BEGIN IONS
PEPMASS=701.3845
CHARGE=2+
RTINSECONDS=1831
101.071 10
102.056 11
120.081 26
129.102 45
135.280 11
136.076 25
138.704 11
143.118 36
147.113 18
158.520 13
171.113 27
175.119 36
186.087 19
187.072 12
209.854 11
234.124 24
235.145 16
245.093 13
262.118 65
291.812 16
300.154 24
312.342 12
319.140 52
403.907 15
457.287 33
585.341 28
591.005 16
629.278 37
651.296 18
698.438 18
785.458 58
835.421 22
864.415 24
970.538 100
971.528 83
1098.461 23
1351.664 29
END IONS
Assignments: 175.119 y1 +R, 457.287 y3 +PK(+57.02), 585.341 y4 +Q, 698.438 y5 +I, 785.458 y6 +S, 970.538 y8 +GQ, 262.118 b2 +NF, 319.140 b3 +G, 245.093 b2-NH3, 234.124 a2, 143.118 int(GI-CO), 171.113 int(GI), 186.087 int(GQ), 101.071 Q immonium, 120.081 F immonium
Rank 1: NFGIGQSIQPK(+57.02)R
How sure: leaning, 75%
Could also be: n/a

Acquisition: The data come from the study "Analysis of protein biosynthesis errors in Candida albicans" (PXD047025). Material from Candida albicans was analysed. Recorded for this sample: strain: T0; genotype: wild type; material: cells; medium: YPD; time: exponential phase (OD 1.0-1.5). Proteins were subjected to digestion with trypsin. The peptides were measured on Q Exactive.